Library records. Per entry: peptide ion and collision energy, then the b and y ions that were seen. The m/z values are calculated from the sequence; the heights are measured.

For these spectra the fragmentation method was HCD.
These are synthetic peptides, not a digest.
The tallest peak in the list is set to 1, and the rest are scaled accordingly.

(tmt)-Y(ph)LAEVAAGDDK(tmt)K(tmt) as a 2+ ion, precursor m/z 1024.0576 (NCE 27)
{376.276, 0.220} [y1]  {473.200, 0.190} [b1]  {586.284, 0.120} [b2]
{657.321, 0.150} [b3]  {733.534, 1.000} [y2]  {786.364, 0.340} [b4]
{787.961, 0.080} [y11++]  {848.561, 0.600} [y3]  {885.432, 0.400} [b5]
{956.469, 0.240} [b6]  {1020.609, 0.240} [y5]  {1027.506, 0.280} [b7]
{1084.528, 0.080} [b8]  {1091.646, 0.230} [y6]  {1162.683, 0.280} [y7]
{1199.555, 0.400} [b9]  {1261.752, 0.200} [y8]  {1314.582, 0.490} [b10]
{1390.794, 0.080} [y9]  {1461.831, 0.080} [y10]

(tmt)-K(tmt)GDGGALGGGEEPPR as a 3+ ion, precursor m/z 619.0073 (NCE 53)
{175.119, 1.000} [y1]  {272.172, 0.230} [y2]  {294.218, 0.040} [b1++]
{369.224, 0.820} [y3]  {380.242, 0.560} [b3++]  {408.753, 0.080} [b4++]
{437.263, 0.330} [b5++]  {472.782, 0.450} [b6++]  {498.267, 0.070} [y4]
{529.324, 0.090} [b7++]  {557.835, 0.130} [b8++]  {586.345, 0.120} [b9++]
{587.428, 0.040} [b1]  {614.856, 0.060} [b10++]  {798.374, 0.050} [y8]
{816.498, 0.030} [b4]  {873.519, 0.070} [b5]  {911.458, 0.020} [y9]
{944.557, 0.050} [b6]  {1096.538, 0.050} [y12]

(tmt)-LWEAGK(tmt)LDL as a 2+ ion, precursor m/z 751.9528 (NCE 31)
{343.254, 0.310} [b1]  {529.334, 0.090} [b2]  {572.350, 0.150} [b6++]
{628.892, 0.170} [b7++]  {658.376, 0.130} [b3]  {686.405, 1.000} [b8++]
{717.471, 0.010} [y4]  {729.413, 0.070} [b4]  {774.492, 0.090} [y5]
{786.435, 0.020} [b5]  {845.529, 0.140} [y6]  {974.572, 0.100} [y7]
{1160.651, 0.200} [y8]

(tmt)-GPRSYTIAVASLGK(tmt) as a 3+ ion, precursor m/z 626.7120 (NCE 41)
{270.676, 0.070} [b3++]  {273.694, 0.030} [y3++]  {287.192, 0.030} [b1]
{314.192, 0.040} [b4++]  {376.276, 0.280} [y1]  {395.724, 0.040} [b5++]
{433.297, 1.000} [y2]  {446.248, 0.280} [b6++]  {502.790, 0.450} [b7++]
{538.309, 0.860} [b8++]  {540.346, 0.020} [b3]  {546.381, 0.290} [y3]
{587.843, 0.350} [b9++]  {623.361, 0.190} [b10++]  {626.379, 0.320} [y10++]
{627.378, 0.070} [b4]  {633.413, 0.450} [y4]  {666.877, 0.050} [b11++]
{704.450, 0.400} [y5]  {790.441, 0.010} [b5]  {803.519, 0.100} [y6]
{891.489, 0.080} [b6]  {1004.573, 0.060} [b7]  {1075.610, 0.150} [b8]
{1174.678, 0.020} [b9]  {1332.747, 0.010} [b11]